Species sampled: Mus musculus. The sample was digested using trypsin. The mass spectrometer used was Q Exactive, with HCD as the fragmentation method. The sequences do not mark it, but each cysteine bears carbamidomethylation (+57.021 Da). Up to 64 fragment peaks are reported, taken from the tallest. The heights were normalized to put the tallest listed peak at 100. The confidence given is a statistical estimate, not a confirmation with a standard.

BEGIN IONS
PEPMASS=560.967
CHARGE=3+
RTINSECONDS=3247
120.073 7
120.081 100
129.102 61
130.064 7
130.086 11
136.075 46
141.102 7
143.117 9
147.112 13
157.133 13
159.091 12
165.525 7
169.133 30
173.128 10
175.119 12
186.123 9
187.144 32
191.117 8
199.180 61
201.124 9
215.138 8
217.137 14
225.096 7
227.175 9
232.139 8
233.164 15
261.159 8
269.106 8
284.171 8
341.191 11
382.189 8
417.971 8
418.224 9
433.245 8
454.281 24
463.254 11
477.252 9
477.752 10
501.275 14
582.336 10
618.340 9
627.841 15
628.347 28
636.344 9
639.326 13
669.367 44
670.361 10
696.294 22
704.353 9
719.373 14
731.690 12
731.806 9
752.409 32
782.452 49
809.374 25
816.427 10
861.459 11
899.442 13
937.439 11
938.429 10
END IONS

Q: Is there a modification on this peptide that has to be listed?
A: The answer is yes: oxidation on M8.

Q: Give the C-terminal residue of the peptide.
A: Lysine, K.

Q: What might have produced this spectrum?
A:
#1 IMHSLGLM[Oxidation]LSQLGHK, 99%

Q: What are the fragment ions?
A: {"y1+": 147.112, "y2+": 284.171, "y3+": 341.191, "y4+": 454.281, "y5+": 582.336, "y6+": 669.367, "y7+": 782.452, "b3+": 382.189, "b6+": 639.326, "b7+": 752.409, "b8+": 899.442, "y1-H2O+": 129.102, "y1-NH3+": 130.086, "a2+": 217.137}